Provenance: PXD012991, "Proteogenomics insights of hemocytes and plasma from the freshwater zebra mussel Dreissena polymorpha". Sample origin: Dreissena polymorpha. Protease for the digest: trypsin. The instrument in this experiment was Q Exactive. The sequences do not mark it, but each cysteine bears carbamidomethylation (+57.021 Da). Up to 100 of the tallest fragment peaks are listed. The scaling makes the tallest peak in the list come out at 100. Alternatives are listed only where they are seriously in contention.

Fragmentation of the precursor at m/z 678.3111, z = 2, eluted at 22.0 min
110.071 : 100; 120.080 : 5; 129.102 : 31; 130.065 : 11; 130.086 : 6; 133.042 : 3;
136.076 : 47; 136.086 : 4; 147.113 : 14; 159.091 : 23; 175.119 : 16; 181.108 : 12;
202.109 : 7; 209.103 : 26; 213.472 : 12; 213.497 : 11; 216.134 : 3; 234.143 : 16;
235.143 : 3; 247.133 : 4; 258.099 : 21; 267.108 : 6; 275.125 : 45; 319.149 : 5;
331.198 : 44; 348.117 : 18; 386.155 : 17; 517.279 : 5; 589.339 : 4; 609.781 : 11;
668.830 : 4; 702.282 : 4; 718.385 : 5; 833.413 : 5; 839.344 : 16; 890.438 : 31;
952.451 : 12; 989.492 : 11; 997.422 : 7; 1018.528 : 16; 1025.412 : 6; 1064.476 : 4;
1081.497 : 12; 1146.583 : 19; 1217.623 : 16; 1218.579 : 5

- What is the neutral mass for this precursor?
  1354.608 Da, where the mass equals 2 times (m/z − 1.00728).

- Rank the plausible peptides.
  HHEGYTNWPSK
Conf.: 99%

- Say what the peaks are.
  110.071 (Imm-H), 129.102 (y1-H2O), 130.086 (y1-NH3), 136.076 (Imm-Y), 147.113 (y1), 159.091 (Imm-W), 216.134 (y2-H2O), 234.143 (y2), 247.133 (a2), 267.108 (internal-HE), 275.125 (b2), 331.198 (y3), 386.155 (b3-H2O), 517.279 (y4), 609.781 (y10++), 839.344 (b7), 952.451 (y8), 997.422 (a8), 1025.412 (b8), 1064.476 (y9-NH3), 1081.497 (y9)

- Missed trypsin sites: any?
  There are none.

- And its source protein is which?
  alpha-L-fucosidase (DPMN_005268, A0A9D4MPY1), residues 110 to 120.

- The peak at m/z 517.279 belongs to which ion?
  At m/z 517.279 the ion is y4, which denotes the last 4 residues (WPSK), charge 1+.

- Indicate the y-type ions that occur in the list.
  y1, y2, y3, y4, y8, y9 and y10.